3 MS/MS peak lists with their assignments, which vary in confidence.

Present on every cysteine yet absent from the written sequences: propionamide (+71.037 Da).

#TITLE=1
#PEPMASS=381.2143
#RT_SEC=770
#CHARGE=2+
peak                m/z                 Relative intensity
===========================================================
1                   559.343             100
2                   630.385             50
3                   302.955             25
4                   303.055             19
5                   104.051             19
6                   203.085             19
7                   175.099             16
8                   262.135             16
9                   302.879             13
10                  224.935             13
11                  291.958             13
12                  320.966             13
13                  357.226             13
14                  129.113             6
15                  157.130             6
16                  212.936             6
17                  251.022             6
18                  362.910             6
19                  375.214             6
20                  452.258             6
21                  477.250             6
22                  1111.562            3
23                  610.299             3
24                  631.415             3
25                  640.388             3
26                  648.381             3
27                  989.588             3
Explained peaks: [(559.343, "y5"), (630.385, "y6"), (104.051, "M immonium"), (203.085, "b2"), (262.135, "y2")]
Ranking:
1) MAALIDK (prob. 75%)

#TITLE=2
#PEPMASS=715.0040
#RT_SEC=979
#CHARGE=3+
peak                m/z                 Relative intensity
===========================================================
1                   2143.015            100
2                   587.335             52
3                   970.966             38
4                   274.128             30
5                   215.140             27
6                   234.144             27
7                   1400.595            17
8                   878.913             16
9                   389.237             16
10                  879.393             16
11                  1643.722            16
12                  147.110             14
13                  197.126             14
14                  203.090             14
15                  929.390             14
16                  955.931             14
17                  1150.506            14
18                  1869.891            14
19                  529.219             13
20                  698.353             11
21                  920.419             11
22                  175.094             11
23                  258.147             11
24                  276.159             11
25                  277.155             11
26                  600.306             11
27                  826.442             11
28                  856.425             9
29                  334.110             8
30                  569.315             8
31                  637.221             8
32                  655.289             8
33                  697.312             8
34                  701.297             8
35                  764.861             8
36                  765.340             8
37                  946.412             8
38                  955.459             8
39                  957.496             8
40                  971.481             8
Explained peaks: [(2143.015, "prec"), (970.966, "y16 2+"), (234.144, "y2"), (1400.595, "y11"), (878.913, "y14 2+"), (1643.722, "y13"), (147.110, "y1"), (1869.891, "y15"), (957.496, "b9")]
Ranking:
1) MAALIDKVDEERYDMESK (prob. 99%)
Theoretical neutral mass: 2141.9973 Da; Bond coverage: 8 of 17; Protein's organism: Dicentrarchus labrax

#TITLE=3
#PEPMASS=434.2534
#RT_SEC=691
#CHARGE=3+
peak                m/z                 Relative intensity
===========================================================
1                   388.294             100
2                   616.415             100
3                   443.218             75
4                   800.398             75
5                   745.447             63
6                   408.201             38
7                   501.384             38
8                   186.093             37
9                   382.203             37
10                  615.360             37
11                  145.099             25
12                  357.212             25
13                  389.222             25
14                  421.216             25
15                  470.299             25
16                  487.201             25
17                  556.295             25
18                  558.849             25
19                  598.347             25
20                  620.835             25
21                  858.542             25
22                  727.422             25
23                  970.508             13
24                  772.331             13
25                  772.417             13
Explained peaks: [(388.294, "y3"), (616.415, "y5"), (443.218, "b4"), (800.398, "b7"), (745.447, "y6"), (501.384, "y4"), (615.360, "y10 2+"), (470.299, "int. DLKI"), (858.542, "y7"), (727.422, "y6-H2O")]
Ranking:
1) ANKEIEDLKIK (prob. 99%)
Theoretical neutral mass: 1299.7398 Da; Bond coverage: 6 of 10; Protein's organism: Dicentrarchus labrax

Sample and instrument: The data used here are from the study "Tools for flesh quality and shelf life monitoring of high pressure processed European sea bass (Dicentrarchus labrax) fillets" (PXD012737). Taxon: Dicentrarchus labrax. The study tests how high pressure processing (600 MPa, 25 °C, 5 min) affects the quality and shelf life of European sea bass fillets stored at 2 °C, compared with unprocessed control fillets. Label-free SWATH-MS proteomics was run on pooled myofibrillar and sarcoplasmic protein extracts from control and processed fillets after short-term and long-term storage. Digested with trypsin. The data come from TripleTOF 5600.